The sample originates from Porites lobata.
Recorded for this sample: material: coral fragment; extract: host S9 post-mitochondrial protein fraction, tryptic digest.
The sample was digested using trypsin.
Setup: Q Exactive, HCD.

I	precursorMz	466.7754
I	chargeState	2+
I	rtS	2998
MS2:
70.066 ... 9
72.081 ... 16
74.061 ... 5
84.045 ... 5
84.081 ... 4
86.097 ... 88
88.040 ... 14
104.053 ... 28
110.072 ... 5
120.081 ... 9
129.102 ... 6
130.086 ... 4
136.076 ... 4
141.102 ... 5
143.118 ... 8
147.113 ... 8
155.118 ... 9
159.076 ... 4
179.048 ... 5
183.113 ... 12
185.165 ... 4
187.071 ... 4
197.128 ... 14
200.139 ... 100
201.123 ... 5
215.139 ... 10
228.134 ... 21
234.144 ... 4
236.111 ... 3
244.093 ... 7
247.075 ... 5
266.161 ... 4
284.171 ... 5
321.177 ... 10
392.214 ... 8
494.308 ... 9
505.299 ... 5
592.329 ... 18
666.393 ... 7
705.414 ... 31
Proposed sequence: NILSLASSK
Reliability: 99%
Mods: none
Molecular formula: C40H73N11O14
Theoretical neutral mass: 931.5338 Da
Backbone bonds with an ion: 7 of 8
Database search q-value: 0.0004
Species: Porites lobata
Observed mass: 931.536 Da
Order taken from the database: N1-I2
What each peak is:
147.113,y1
234.144,y2
321.177,y3
392.214,y4
505.299,y5
592.329,y6
705.414,y7
228.134,b2
129.102,y1-H2O
130.086,y1-NH3
200.139,a2
159.076,AS internal
183.113,LS-H2O internal
201.123,LS internal
84.081,Imm-K-NH3
86.097,Imm-L/I